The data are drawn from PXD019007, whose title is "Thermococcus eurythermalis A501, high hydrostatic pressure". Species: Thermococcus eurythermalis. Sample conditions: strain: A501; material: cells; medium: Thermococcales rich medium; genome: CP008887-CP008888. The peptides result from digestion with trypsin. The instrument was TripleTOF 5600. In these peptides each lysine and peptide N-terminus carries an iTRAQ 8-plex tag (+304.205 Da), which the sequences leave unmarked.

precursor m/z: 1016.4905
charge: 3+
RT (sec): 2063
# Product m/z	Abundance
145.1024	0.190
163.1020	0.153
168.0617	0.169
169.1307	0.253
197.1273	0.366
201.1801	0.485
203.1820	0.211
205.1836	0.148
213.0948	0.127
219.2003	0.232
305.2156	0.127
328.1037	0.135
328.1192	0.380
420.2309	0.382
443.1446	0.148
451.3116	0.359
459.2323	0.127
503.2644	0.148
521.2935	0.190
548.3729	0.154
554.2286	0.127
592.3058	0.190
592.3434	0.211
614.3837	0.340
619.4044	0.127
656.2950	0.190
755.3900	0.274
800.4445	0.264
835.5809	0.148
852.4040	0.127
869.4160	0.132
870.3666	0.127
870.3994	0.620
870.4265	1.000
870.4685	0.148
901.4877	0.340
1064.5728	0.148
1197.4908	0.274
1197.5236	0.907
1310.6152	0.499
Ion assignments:
mz,ion
451.3116,y1 +K
614.3837,y2 +Y
800.4445,y4 +GE
901.4877,y5 +T
1064.5728,y6 +Y
521.2935,b2 +DT
755.3900,b4 +AY
870.4265,b5 +D
1197.5236,b8 +PDD
1310.6152,b9 +I
852.4040,b5-H2O
197.1273,internal PV
443.1446,internal DPDD
305.2156,intact tag
Best match: DTAYDPDDIPVFDNTYTGEYK
Chance of being right: 99%
Not ruled out: none
Chemical formula: C123[13C]14H199N29[15N]2O47; Monoisotopic mass: 3046.4545 Da; Cleavages seen: 10 of 20; Taxon: Thermococcus eurythermalis; Order not shown by the fragments: D1-T2, A3-Y4, P6-D8, P10-T15, G18-E19